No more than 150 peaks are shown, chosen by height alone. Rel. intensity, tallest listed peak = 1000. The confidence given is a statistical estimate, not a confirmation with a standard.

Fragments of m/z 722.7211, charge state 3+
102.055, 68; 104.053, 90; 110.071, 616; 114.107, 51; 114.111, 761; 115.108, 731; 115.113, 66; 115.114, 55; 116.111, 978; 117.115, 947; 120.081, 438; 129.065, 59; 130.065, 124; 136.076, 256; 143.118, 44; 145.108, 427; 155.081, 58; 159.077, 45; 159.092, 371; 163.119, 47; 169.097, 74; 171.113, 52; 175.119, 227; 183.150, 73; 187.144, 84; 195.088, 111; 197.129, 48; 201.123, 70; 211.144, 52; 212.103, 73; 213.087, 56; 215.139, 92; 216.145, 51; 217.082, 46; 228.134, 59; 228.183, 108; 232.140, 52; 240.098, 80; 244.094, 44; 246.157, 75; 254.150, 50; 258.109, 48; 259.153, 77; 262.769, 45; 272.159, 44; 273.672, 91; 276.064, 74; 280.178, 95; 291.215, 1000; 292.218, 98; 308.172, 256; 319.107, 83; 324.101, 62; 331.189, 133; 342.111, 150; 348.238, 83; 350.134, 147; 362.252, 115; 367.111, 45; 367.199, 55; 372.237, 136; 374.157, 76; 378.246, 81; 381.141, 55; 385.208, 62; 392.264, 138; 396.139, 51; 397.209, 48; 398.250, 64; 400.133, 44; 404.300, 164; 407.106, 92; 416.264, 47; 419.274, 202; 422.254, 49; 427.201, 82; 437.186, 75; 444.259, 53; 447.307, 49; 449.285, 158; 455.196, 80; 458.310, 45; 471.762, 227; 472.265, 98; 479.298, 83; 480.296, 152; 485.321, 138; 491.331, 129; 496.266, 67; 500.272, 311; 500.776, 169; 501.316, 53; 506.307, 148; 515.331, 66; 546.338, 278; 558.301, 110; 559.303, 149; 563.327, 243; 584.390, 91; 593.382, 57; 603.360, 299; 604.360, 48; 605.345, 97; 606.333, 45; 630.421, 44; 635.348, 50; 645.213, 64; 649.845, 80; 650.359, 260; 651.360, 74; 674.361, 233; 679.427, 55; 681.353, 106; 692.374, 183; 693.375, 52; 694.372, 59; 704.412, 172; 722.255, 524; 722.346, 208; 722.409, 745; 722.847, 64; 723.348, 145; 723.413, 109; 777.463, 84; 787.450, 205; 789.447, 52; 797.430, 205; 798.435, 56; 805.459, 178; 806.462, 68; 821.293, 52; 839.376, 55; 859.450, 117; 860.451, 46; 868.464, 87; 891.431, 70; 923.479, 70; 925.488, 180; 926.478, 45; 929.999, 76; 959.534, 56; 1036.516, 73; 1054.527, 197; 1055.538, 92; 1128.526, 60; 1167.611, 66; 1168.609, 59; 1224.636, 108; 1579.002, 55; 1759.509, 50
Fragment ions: 291.215 = y1; 362.252 = y2; 419.274 = y3; 506.307 = y4; 563.327 = y5; 650.359 = y6; 797.430 = y7; 868.464 = y8; 925.488 = y9; 1054.527 = y10; 1167.611 = y11; 1224.636 = y12; 681.353 = y13++; 929.999 = y18++; 308.172 = b1; 605.345 = b4; 692.374 = b5; 805.459 = b6; 471.762 = b7++; 500.272 = b8++; 649.845 = b11++; 1036.516 = y10-H2O; 674.361 = b5-H2O; 787.450 = b6-H2O; 280.178 = a1; 777.463 = a6; 129.065 = internal-GA; 143.118 = internal-GI-CO; 171.113 = internal-GI; 195.088 = internal-HG; 201.123 = internal-SL; 240.098 = internal-EGA-H2O; 258.109 = internal-EGA; 385.208 = internal-PSLS; 635.348 = internal-PSLSLH; 102.055 = imm. E; 110.071 = imm. H; 120.081 = imm. F; 136.076 = imm. Y; 145.108 = intact tag; 114.107 = tag reporter; 114.111 = tag reporter; 115.108 = tag reporter; 115.113 = tag reporter; 115.114 = tag reporter; 116.111 = tag reporter; 117.115 = tag reporter; 292.218 = y1 13C; 472.265 = b7++ 13C; 500.776 = b8++ 13C; 651.360 = y6 13C; 693.375 = b5 13C; 798.435 = y7 13C; 806.462 = b6 13C; 1055.538 = y10 13C; 1168.609 = y11 13C
Candidate peptides:
1. [iTRAQ4plex]-YPSLSLHGIEGAFSGSGAK[iTRAQ4plex] - almost certain
Formula: C92[13C]6H152N24[15N]2O29; Precursor error: +2.5 ppm; Intensity explained: 56%; Cleavages seen: 16 of 18; Protein match: Cytosolic non-specific dipeptidase (Cndp2, Q9D1A2); Protein positions: 311-329; Precursor neutral mass: 2165.141 Da

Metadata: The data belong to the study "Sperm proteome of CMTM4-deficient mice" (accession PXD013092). Sample source (organism): Mus musculus. Pooled sperm proteins reduced with DTT, alkylated with iodoacetamide, trypsin digested overnight, iTRAQ labelled; analysed on a Q Exactive. The sample: material: sperm; itraq mix: Cmtm4 knockout and wild type. Proteins were digested with trypsin. Spectrometer: Q Exactive.